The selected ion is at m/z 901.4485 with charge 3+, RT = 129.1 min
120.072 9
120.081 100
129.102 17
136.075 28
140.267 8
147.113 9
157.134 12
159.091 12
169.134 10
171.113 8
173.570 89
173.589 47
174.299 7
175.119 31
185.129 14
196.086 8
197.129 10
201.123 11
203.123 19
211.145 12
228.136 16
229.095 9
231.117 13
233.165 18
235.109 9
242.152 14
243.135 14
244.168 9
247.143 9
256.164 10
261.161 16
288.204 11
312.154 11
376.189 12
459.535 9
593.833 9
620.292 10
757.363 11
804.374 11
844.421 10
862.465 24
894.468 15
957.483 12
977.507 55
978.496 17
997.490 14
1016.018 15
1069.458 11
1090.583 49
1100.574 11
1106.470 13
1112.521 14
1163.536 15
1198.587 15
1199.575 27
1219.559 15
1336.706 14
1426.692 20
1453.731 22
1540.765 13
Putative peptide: AIAFQDC[+45.9877]PVDLFFVLDTSESVALR
Conf.: 0.90
Alternative assignments: none found
Modified residues: methylthio (MMTS) blocking on C7; Elemental formula: C122H188N28O37S2; Calculated mass: 2701.3132 Da; Error: +3.9 ppm; Cleavages seen: 10 of 23; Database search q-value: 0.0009; Protein match: Collagen alpha-1(VI) chain (Col6a1, Q04857); Residues: 27-50; Measured neutral mass: 2701.324 Da
Fragment matches:
- 120.081: imm. F
- 157.134: a2
- 175.119: y1
- 185.129: b2
- 256.164: b3
- 288.204: y2
- 312.154: int PVD
- 376.189: int DLF
- 862.465: y8
- 977.507: y9
- 1090.583: y10
- 1106.470: b10
- 1219.559: b11
- 1336.706: y12

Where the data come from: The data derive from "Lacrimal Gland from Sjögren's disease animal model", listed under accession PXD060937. Organism: Mus musculus. Lacrimal glands lysed in 8 M urea buffer, sonicated; 200 µg protein digested with trypsin/Lys-C on S-Trap; nanoLC (C18, 120 min gradient) on Orbitrap Fusion, DDA top-20 HCD, label-free quantitation. Recorded for this sample: material: lacrimal gland; strain: NOR/LtJ (NOD-derived); health: Sjögren's disease model (dry eye); time: 38 weeks of age; extract: urea lysate, S-Trap tryptic digest. Proteins were proteolysed with trypsin. The fragmentation method was HCD, and the measurements were made on Orbitrap Fusion ETD.